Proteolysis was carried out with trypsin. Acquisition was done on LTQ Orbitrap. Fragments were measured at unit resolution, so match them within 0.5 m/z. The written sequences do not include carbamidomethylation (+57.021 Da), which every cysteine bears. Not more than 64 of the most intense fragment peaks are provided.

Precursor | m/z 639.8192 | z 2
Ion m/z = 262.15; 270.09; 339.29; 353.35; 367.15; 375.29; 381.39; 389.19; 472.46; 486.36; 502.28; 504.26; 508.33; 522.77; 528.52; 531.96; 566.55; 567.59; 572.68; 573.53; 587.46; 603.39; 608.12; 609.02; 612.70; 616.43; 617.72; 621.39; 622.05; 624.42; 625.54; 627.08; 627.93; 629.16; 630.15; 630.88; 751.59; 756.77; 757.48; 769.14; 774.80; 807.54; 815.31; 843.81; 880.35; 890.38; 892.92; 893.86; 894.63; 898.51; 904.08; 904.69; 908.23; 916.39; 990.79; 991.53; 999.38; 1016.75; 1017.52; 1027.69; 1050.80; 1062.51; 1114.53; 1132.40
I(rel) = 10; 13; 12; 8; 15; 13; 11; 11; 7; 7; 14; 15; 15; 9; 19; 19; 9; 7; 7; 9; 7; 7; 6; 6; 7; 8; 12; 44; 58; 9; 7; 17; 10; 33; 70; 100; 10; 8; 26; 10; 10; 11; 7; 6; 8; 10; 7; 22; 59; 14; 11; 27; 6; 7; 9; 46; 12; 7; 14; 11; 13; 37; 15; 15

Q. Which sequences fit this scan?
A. DTASFQTFLDK[+6.0201]
Chance of being right: 99%

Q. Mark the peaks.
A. 270.09 is b3-H2O, 375.29 is b4, 381.39 is y3, 504.26 is b5-H2O, 528.52 is y4, 531.96 is y9^2, 629.16 is y5, 630.88 is p-H2O^2, 751.59 is b7, 757.48 is y6, 880.35 is b8-H2O, 898.51 is b8, 904.69 is y7, 991.53 is y8, 1062.51 is y9

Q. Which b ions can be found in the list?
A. b4, b7 and b8.

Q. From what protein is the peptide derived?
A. U3 small nucleolar RNA-associated protein 10 (UTP10, P42945), residues 461 to 471.